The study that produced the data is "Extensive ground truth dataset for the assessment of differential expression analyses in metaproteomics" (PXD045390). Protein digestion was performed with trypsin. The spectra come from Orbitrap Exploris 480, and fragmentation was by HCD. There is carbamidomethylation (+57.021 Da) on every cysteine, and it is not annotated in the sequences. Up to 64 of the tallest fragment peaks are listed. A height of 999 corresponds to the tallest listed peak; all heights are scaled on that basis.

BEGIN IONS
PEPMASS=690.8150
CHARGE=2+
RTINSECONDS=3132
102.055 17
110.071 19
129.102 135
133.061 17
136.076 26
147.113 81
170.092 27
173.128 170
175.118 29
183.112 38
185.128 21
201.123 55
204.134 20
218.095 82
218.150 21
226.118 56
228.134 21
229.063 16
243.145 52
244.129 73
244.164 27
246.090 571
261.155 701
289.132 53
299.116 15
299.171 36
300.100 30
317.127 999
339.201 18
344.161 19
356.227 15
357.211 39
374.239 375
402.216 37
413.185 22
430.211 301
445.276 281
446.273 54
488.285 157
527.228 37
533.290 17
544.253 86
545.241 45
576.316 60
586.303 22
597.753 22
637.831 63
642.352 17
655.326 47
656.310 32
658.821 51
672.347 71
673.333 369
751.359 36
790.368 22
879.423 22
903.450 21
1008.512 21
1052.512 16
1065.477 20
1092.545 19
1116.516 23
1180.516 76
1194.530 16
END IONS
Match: SIDGEQAM(ox)LTDGK
ID confidence: probable
Other possibilities: none
PTMs: oxidation on M8; Molecular formula: C55H93N15O24S; Calculated monoisotopic mass: 1379.6239 Da; Precursor error: -6.1 ppm; Explained intensity: 13%; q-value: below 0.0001
Fragment ions: 102.055 [Imm-E]; 129.102 [y1-H2O]; 147.113 [y1]; 173.128 [a2]; 183.112 [b2-H2O]; 201.123 [b2]; 204.134 [y2]; 533.290 [y5]; 658.821 [precursor-CH4SO^2]; 751.359 [y7]; 879.423 [y8]; 1065.477 [y10]; 1116.516 [y11-CH4SO]; 1180.516 [y11]